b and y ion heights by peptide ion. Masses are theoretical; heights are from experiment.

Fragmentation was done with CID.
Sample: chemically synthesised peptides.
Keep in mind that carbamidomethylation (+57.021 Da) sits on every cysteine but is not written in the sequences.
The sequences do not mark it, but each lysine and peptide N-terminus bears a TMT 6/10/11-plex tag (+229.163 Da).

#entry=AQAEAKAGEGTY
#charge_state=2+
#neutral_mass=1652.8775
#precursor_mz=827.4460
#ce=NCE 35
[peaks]
#1 [301.207,9] [b1]
#2 [429.266,14] [b2]
#3 [500.303,9] [b3]
#4 [529.324,25] [b6^2]
#5 [564.843,18] [b7^2]
#6 [593.353,19] [b8^2]
#7 [597.251,2] [y6]
#8 [629.346,27] [b4]
#9 [657.875,100] [b9^2]
#10 [677.346,2] [y11^2]
#11 [686.385,28] [b10^2]
#12 [700.383,11] [b5]
#13 [736.909,37] [b11^2]
#14 [954.509,12] [y7]
#15 [1025.547,26] [y8]
#16 [1057.641,9] [b6]
#17 [1128.678,3] [b7]
#18 [1154.589,10] [y9]
#19 [1185.699,1] [b8]
#20 [1225.626,13] [y10]
#21 [1314.742,1] [b9]
#22 [1353.685,8] [y11]
END

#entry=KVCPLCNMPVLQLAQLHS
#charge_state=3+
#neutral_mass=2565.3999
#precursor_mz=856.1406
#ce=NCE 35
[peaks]
#1 [243.109,2] [y2]
#2 [343.752,5] [b2^2]
#3 [356.193,2] [y3]
#4 [423.767,8] [b3^2]
#5 [455.261,1] [y8^2]
#6 [472.294,4] [b4^2]
#7 [484.251,1] [y4]
#8 [528.836,11] [b5^2]
#9 [553.322,10] [y10^2]
#10 [555.289,5] [y5]
#11 [587.428,5] [b1]
#12 [608.851,20] [b6^2]
#13 [665.872,81] [b7^2]
#14 [668.373,14] [y6]
#15 [675.864,2] [y12^2]
#16 [686.497,6] [b2]
#17 [731.393,100] [b8^2]
#18 [755.879,12] [y13^2]
#19 [779.919,12] [b9^2]
#20 [796.431,17] [y7]
#21 [812.421,22] [y14^2]
#22 [829.453,59] [b10^2]
#23 [846.527,11] [b3]
#24 [860.947,1] [y15^2]
#25 [885.995,18] [b11^2]
#26 [909.515,8] [y8]
#27 [940.963,6] [y16^2]
#28 [943.580,4] [b4]
#29 [950.025,57] [b12^2]
#30 [990.497,2] [y17^2]
#31 [1006.567,35] [b13^2]
#32 [1008.584,4] [y9]
#33 [1042.085,33] [b14^2]
#34 [1056.664,11] [b5]
#35 [1105.636,59] [y10]
#36 [1162.656,35] [b16^2]
#37 [1216.695,4] [b6]
#38 [1236.677,5] [y11]
#39 [1330.738,4] [b7]
#40 [1350.720,2] [y12]
#41 [1461.778,11] [b8]
#42 [1510.750,4] [y13]
#43 [1657.899,1] [b10]
END

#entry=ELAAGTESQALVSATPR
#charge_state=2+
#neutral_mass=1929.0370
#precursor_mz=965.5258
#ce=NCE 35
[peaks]
#1 [359.213,60] [b1]
#2 [444.257,20] [y4]
#3 [472.297,80] [b2]
#4 [531.289,40] [y5]
#5 [543.334,80] [b3]
#6 [614.371,60] [b4]
#7 [671.393,40] [b5]
#8 [772.440,20] [b6]
#9 [814.478,40] [y8]
#10 [901.483,80] [b7]
#11 [942.537,40] [y9]
#12 [1029.569,60] [y10]
#13 [1158.611,40] [y11]
#14 [1187.611,20] [b10]
#15 [1259.659,20] [y12]
#16 [1300.695,40] [b11]
#17 [1316.680,100] [y13]
#18 [1387.718,80] [y14]
#19 [1399.763,40] [b12]
#20 [1458.755,60] [y15]
#21 [1571.839,60] [y16]
END

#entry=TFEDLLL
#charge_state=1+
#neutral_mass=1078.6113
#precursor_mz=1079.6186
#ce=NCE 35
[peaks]
#1 [331.218,2] [b1]
#2 [478.286,4] [b2]
#3 [607.329,11] [b3]
#4 [722.356,100] [b4]
#5 [835.440,74] [b5]
#6 [948.524,100] [b6]
END

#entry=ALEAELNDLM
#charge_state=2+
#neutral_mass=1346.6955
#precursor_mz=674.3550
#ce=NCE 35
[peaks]
#1 [263.142,23] [y2]
#2 [378.169,5] [y3]
#3 [414.291,3] [b2]
#4 [492.212,3] [y4]
#5 [543.334,100] [b3]
#6 [605.296,5] [y5]
#7 [614.371,6] [b4]
#8 [734.339,3] [y6]
#9 [743.414,14] [b5]
#10 [805.376,3] [y7]
#11 [856.498,14] [b6]
#12 [970.541,6] [b7]
#13 [1085.568,64] [b8]
#14 [1198.652,3] [b9]
END

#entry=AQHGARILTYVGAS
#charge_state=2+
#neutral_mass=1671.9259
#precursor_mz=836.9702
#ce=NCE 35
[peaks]
#1 [301.207,5] [b1]
#2 [429.266,8] [b2]
#3 [482.288,3] [b7^2]
#4 [496.240,1] [y5]
#5 [538.830,9] [b8^2]
#6 [566.325,8] [b3]
#7 [589.354,15] [b9^2]
#8 [623.346,3] [b4]
#9 [670.885,48] [b10^2]
#10 [694.383,3] [b5]
#11 [710.372,1] [y7]
#12 [720.420,74] [b11^2]
#13 [748.930,97] [b12^2]
#14 [784.449,100] [b13^2]
#15 [850.484,2] [b6]
#16 [963.569,2] [b7]
#17 [979.557,2] [y9]
#18 [1050.594,3] [y10]
#19 [1076.653,6] [b8]
#20 [1107.616,11] [y11]
#21 [1177.700,2] [b9]
#22 [1244.675,8] [y12]
#23 [1340.764,4] [b10]
#24 [1372.733,5] [y13]
#25 [1439.832,1] [b11]
END

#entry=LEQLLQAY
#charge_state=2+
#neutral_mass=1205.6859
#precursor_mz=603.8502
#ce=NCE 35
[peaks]
#1 [182.081,8] [y1]
#2 [253.118,50] [y2]
#3 [381.177,33] [y3]
#4 [494.261,8] [y4]
#5 [713.440,50] [b4]
#6 [826.524,83] [b5]
#7 [954.582,100] [b6]
#8 [1025.619,17] [b7]
END

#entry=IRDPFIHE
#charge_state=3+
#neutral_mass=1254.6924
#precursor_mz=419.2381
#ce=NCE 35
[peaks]
#1 [148.060,7] [y1]
#2 [250.181,6] [b2^2]
#3 [285.119,8] [y2]
#4 [307.695,100] [b3^2]
#5 [321.666,1] [y5^2]
#6 [343.254,2] [b1]
#7 [379.179,3] [y6^2]
#8 [398.203,3] [y3]
#9 [429.755,14] [b5^2]
#10 [457.230,1] [y7^2]
#11 [486.297,72] [b6^2]
#12 [545.272,1] [y4]
#13 [554.827,56] [b7^2]
#14 [614.382,2] [b3]
#15 [642.325,24] [y5]
#16 [858.503,3] [b5]
#17 [971.588,3] [b6]
END

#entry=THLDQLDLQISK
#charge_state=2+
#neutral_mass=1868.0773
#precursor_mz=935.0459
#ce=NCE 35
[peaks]
#1 [331.218,9] [b1]
#2 [376.276,14] [y1]
#3 [463.308,34] [y2]
#4 [468.277,16] [b2]
#5 [469.269,3] [b6^2]
#6 [526.782,4] [b7^2]
#7 [576.392,22] [y3]
#8 [581.361,15] [b3]
#9 [583.324,1] [b8^2]
#10 [647.354,3] [b9^2]
#11 [696.388,100] [b4]
#12 [703.896,2] [b10^2]
#13 [704.450,18] [y4]
#14 [747.412,1] [b11^2]
#15 [769.941,13] [y11^2]
#16 [817.534,86] [y5]
#17 [824.446,24] [b5]
#18 [937.530,4] [b6]
#19 [1045.646,16] [y7]
#20 [1052.557,70] [b7]
#21 [1165.641,12] [b8]
#22 [1173.704,60] [y8]
#23 [1288.731,28] [y9]
#24 [1293.700,18] [b9]
#25 [1401.815,13] [y10]
#26 [1406.784,13] [b10]
#27 [1493.816,3] [b11]
#28 [1538.874,11] [y11]
END

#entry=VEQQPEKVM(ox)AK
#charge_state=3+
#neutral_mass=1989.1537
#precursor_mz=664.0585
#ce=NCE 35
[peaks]
#1 [458.281,50] [b2]
#2 [525.841,50] [y5^2]
#3 [649.379,50] [b7^2]
#4 [698.914,100] [b8^2]
#5 [714.398,100] [b4]
#6 [831.468,50] [y10^2]
#7 [940.494,50] [b6]
END

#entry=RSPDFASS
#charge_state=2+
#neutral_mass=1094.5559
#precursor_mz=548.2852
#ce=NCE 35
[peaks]
#1 [193.082,4] [y2]
#2 [343.195,100] [b4^2]
#3 [386.271,14] [b1]
#4 [411.187,1] [y4]
#5 [416.729,11] [b5^2]
#6 [452.248,30] [b6^2]
#7 [473.303,6] [b2]
#8 [495.764,28] [b7^2]
#9 [526.214,5] [y5]
#10 [623.267,3] [y6]
#11 [685.383,6] [b4]
#12 [710.299,1] [y7]
#13 [832.451,3] [b5]
#14 [903.489,7] [b6]
END

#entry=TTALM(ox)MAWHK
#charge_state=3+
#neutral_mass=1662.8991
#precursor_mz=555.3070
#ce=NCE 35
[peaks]
#1 [257.171,35] [y2^2]
#2 [350.211,30] [y3^2]
#3 [376.276,70] [y1]
#4 [385.729,5] [y4^2]
#5 [451.249,15] [y5^2]
#6 [503.303,10] [b3]
#7 [513.335,100] [y2]
#8 [616.387,25] [b4]
#9 [644.823,25] [b9^2]
#10 [699.414,60] [y3]
#11 [763.422,35] [b5]
#12 [770.451,10] [y4]
#13 [894.463,5] [b6]
#14 [901.492,25] [y5]
#15 [965.500,30] [b7]
#16 [1151.579,10] [b8]
END